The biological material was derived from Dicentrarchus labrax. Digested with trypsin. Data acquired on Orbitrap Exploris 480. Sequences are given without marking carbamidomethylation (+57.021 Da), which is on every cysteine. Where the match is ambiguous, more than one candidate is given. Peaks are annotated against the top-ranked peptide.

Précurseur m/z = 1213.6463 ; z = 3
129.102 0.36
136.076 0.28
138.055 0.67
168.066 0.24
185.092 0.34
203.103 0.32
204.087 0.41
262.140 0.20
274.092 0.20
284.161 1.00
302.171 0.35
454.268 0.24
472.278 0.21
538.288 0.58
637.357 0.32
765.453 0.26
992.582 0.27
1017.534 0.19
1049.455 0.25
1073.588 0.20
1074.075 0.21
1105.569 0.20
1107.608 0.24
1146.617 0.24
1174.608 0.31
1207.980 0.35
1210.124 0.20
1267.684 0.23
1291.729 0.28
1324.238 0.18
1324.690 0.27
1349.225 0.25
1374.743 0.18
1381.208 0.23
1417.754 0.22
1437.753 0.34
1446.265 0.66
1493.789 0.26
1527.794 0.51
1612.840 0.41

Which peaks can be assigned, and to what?
mz,ion
284.161,b3-H2O
1446.265,y25++
538.288,y4
1527.794,y26++
1612.840,y28++
129.102,y1-H2O
302.171,b3
1207.980,p-NH3+++
185.092,b2-H2O
1437.753,b26++
203.103,b2
637.357,y5
1174.608,b21++
136.076,immonium Y
1291.729,y11
992.582,y8
765.453,y6
1493.789,y13
1349.225,y23++
454.268,b5-H2O
1107.608,y9
1267.684,y22++
1381.208,b25++
1417.754,y24++
472.278,b5
1073.588,b19++
1105.569,b10
1210.124,b22++
262.140,y2

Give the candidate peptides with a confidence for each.
TTVLGLYGHYIRPQVGNYLSDAIDNIKVYLDK (confidence 99%)

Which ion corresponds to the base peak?
The peak at m/z 284.161 is assigned to b3-H2O, which represents the first 3 residues (TTV), charge 1+ after loss of water.

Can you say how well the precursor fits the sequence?
Calculation gives m/z 1213.6454, hence an error of +0.7 ppm.

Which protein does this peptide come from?
Apolipoprotein A-II (apoa2, A0A8C4DAE6), residues 107 to 138.

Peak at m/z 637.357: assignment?
The ion at m/z 637.357 is y5, corresponding to the last 5 residues (VYLDK), charge 1+.